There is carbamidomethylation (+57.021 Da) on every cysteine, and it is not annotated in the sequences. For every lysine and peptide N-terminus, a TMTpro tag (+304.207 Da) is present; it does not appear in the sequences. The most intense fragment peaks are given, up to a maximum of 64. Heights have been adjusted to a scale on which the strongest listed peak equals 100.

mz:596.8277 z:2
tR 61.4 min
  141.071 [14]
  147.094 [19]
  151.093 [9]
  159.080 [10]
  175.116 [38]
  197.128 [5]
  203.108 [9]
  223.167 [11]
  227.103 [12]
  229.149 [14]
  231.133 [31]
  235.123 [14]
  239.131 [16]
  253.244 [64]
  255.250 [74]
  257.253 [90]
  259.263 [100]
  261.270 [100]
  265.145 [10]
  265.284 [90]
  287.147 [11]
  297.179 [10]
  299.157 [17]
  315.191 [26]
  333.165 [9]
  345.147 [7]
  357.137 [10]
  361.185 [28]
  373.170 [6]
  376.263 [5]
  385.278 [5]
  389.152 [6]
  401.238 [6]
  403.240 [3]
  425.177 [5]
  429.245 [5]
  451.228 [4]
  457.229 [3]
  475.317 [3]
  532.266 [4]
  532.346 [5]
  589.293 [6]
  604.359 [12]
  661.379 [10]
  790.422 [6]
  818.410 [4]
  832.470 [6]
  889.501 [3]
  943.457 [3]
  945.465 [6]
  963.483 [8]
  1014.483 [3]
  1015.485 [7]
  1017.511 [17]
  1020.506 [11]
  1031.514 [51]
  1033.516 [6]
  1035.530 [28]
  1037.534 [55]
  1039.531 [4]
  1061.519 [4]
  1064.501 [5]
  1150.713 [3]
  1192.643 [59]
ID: AVEIDGER
Posterior probability: 90%
Precursor error: -1.0 ppm
Bond coverage: 5 of 7
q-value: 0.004
Protein: small monomeric GTPase (Rab33b, G3HAT4)
Taxon: Cricetulus griseus
Observed mass: 1191.641 Da
Fragment matches: y1+ at 175.116; y3+ at 361.185; b2+ at 475.317; y5+ at 589.293; b3+ at 604.359; b5+ at 832.470; b6+ at 889.501; precursor+ at 1192.643

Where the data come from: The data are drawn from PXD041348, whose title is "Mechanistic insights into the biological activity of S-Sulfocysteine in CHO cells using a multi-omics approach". In terms of species, the sample is from Cricetulus griseus. Sample conditions: run type: fraction series; strain: CHO-K1 GS; material: cells; extract: tryptic peptides, high pH reversed-phase fraction; fraction: fraction 1. Proteins were digested with trypsin. Which instrument? timsTOF Pro.